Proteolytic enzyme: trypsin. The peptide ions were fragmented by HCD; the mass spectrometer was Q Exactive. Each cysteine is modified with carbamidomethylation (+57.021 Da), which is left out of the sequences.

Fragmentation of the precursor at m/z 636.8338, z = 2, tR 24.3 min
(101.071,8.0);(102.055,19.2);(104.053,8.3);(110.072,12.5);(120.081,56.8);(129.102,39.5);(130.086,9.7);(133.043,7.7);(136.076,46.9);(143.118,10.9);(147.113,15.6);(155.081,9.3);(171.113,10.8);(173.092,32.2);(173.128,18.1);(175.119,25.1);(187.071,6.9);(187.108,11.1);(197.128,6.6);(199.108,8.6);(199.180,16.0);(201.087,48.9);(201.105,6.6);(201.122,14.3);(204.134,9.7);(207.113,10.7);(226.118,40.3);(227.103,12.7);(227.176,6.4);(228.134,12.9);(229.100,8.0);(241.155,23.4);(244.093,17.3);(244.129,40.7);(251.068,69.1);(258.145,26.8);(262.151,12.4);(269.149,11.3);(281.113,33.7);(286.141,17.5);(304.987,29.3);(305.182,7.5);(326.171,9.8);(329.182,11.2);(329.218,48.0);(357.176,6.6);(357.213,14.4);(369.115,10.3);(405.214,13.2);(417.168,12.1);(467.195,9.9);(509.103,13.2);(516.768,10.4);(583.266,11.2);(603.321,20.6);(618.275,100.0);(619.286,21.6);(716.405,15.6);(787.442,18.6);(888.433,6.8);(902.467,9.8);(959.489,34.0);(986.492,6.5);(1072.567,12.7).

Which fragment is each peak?
- y1 +R, 175.12
- y2 +S, 262.15
- y5 +NQV, 603.32
- y6 +L, 716.41
- y7 +A, 787.44
- y8 +D, 902.47
- y9 +G, 959.49
- y10 +L, 1072.57
- b2 +AE, 201.09
- a2, 173.09
- immonium Q, 101.07
- immonium E, 102.06

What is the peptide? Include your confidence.
AELGDALNQVSR
Reliability: 99%

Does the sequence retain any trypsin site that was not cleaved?
Zero missed sites.

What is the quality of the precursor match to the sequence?
m/z calculated: 636.8308. Resulting error: +4.8 ppm.

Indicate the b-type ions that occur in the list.
b2.